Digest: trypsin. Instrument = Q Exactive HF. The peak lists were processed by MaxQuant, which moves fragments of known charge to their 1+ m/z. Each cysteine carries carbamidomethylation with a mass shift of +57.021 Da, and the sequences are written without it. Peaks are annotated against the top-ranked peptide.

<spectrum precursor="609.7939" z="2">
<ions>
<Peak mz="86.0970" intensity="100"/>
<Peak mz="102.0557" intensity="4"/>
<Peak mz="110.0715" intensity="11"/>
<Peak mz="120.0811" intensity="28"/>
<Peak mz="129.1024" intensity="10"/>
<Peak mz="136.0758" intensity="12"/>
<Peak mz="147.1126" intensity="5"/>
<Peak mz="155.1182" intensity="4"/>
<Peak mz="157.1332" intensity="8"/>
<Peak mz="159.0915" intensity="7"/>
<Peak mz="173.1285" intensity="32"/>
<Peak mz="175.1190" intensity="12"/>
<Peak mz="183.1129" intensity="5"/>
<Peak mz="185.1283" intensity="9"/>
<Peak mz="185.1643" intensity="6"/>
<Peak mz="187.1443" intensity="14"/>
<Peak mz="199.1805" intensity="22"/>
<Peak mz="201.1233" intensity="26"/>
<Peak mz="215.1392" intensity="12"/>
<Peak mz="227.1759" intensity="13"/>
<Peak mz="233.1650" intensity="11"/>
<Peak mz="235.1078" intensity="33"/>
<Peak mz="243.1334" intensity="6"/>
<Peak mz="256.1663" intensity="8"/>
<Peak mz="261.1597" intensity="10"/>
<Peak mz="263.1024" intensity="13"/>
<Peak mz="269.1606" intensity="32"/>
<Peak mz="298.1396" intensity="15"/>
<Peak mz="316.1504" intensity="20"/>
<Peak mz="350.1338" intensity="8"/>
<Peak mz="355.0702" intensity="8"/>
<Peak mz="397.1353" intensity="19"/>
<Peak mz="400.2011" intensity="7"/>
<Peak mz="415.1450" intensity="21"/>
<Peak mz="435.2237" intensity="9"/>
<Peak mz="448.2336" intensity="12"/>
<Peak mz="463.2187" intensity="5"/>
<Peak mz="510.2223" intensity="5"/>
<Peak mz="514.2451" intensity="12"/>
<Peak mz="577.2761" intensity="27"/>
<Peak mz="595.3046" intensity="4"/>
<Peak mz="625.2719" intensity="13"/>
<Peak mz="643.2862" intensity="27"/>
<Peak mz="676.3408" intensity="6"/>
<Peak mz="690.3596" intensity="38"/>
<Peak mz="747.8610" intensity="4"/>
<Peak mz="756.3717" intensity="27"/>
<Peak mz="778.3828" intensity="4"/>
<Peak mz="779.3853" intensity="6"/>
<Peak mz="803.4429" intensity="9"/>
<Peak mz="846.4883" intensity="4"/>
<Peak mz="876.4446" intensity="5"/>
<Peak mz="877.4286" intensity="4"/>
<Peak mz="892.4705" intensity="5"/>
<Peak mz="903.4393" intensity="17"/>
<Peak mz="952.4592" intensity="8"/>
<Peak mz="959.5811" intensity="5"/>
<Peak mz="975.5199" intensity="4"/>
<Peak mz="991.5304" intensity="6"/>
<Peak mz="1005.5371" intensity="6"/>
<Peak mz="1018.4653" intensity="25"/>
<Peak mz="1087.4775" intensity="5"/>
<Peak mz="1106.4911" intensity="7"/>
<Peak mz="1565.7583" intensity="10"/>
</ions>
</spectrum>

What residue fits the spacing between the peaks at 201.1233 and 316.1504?
Spacing 115.0271 -> aspartate (D), residue mass 115.0269.

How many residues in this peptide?
10 amino acid residues.

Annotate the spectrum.
269.1606 → y2+
400.2011 → y3+
514.2451 → y4+
643.2862 → y5+
756.3717 → y6+
903.4393 → y7+
1018.4653 → y8+
201.1233 → b2+
316.1504 → b3+
463.2187 → b4+
1087.4775 → b9+
625.2719 → y5-H2O+
183.1129 → b2-H2O+
298.1396 → b3-H2O+
173.1285 → a2+
435.2237 → a4+
215.1392 → internal LE-CO
233.1650 → internal FL-CO
235.1078 → internal DF-CO
243.1334 → internal LE
261.1597 → internal FL
263.1024 → internal DF
350.1338 → internal SDF
86.0970 → imm L/I
102.0557 → imm E
110.0715 → imm H
120.0811 → imm F

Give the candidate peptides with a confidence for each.
LSDFLENMHI
Match probability: 99%

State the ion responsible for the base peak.
m/z 86.0970: imm L/I, the immonium ion of leucine or isoleucine.

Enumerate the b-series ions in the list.
b2, b3, b4 and b9.

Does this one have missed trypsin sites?
There are none.